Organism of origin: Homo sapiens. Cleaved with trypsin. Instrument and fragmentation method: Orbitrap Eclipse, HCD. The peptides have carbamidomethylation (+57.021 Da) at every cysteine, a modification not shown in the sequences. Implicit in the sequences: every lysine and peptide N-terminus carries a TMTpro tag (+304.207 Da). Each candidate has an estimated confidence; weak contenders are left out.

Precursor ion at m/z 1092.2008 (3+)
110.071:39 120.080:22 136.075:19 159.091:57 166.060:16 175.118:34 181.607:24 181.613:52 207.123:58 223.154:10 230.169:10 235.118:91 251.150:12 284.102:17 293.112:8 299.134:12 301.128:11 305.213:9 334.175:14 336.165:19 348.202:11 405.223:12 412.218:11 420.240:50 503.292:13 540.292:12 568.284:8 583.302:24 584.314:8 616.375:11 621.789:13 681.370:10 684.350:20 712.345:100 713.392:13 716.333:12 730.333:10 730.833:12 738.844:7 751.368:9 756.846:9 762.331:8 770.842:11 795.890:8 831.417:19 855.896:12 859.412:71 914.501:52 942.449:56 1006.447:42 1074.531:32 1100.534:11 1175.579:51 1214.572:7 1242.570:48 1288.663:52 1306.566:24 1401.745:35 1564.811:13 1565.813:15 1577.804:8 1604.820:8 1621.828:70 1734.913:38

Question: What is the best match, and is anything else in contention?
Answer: DYEFM(+15.99)WNPHLGYILTCPSNLGTGLR (confidence 0.99)

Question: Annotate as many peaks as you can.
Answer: 110.071 [imm(H)], 120.080 [imm(F)], 136.075 [imm(Y)], 159.091 [imm(W)], 175.118 [y1], 207.123 [int PH-CO], 223.154 [int HL-CO], 235.118 [int PH], 251.150 [int HL], 293.112 [int YE], 299.134 [int PSN], 301.128 [int WN], 305.213 [tag ion], 334.175 [int LGY], 348.202 [int PHL], 405.223 [int PHLG], 412.218 [int PSNL], 420.240 [b1], 503.292 [y5], 568.284 [int PHLGY], 583.302 [b2], 616.375 [y6], 681.370 [int PHLGYI], 684.350 [a3], 712.345 [b3], 713.392 [y7-NH3], 762.331 [b9-NH3^2+], 770.842 [b9^2+], 831.417 [a4], 855.896 [b11^2+], 859.412 [b4], 914.501 [y9], 942.449 [b5-CH4SO], 1006.447 [b5], 1074.531 [y10], 1175.579 [y11], 1242.570 [b7-CH4SO], 1288.663 [y12], 1306.566 [b7], 1401.745 [y13], 1564.811 [y14], 1565.813 [y14 isotope], 1621.828 [y15], 1734.913 [y16]

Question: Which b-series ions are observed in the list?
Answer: b1, b2, b3, b4, b5, b7, b9 and b11.

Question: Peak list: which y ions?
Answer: y1, y5, y6, y9, y10, y11, y12, y13, y14, y15 and y16.

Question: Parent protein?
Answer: Creatine kinase B-type (CKB, P12277), residues 268 to 292.